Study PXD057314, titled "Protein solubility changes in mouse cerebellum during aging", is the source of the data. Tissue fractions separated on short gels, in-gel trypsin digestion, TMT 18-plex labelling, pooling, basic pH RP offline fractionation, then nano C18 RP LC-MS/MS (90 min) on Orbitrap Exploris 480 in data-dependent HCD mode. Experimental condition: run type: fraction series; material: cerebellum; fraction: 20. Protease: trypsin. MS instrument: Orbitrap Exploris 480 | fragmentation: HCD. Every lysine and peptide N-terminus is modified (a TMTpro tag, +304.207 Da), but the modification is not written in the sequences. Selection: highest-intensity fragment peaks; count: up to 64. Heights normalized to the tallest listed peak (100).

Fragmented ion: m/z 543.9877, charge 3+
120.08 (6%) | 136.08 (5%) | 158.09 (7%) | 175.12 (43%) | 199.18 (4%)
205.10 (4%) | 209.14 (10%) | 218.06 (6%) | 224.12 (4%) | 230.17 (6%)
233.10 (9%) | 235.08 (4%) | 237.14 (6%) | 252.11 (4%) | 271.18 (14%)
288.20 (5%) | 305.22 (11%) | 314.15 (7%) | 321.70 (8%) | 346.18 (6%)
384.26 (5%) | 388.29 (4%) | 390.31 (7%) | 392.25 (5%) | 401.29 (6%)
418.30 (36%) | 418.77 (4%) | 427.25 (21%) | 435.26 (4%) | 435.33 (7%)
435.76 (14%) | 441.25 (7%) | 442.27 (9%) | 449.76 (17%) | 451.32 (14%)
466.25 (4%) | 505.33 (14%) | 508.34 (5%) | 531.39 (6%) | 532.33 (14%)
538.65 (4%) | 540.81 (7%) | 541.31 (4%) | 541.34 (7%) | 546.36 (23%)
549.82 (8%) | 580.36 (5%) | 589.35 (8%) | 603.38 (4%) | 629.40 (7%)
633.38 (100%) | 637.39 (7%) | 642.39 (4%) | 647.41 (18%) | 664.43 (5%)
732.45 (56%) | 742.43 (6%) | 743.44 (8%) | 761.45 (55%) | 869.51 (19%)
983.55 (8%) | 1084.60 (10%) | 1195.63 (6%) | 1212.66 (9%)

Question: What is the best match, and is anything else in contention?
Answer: LQTNHVTMLLR
Estimated confidence: 99%

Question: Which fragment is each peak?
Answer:
- y5, 633.38
- y6, 732.45
- b4, 761.45
- y1, 175.12
- b1, 418.30
- b2, 546.36
- y7, 869.51
- b3, 647.41
- b5^2, 449.76
- y4, 532.33
- y2-NH3, 271.18
- cleaved tag, 305.22
- y9, 1084.60
- internal HV-CO, 209.14
- y10, 1212.66
- internal TM, 233.10
- y8, 983.55
- b7^2, 549.82
- b4-H2O, 743.44
- y1-NH3, 158.09
- b3-H2O, 629.40
- b5-NH3^2, 441.25
- b7-H2O^2, 540.81
- a1, 390.31
- y3, 401.29
- y10-NH3, 1195.63
- internal TML, 346.18
- internal HV, 237.14
- y2, 288.20
- y3-NH3, 384.26
- y7^2, 435.26
- b7-NH3^2, 541.31
- internal NH-CO, 224.12
- internal TM-CO, 205.10
- internal NH, 252.11

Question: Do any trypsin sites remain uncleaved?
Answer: Count: 0.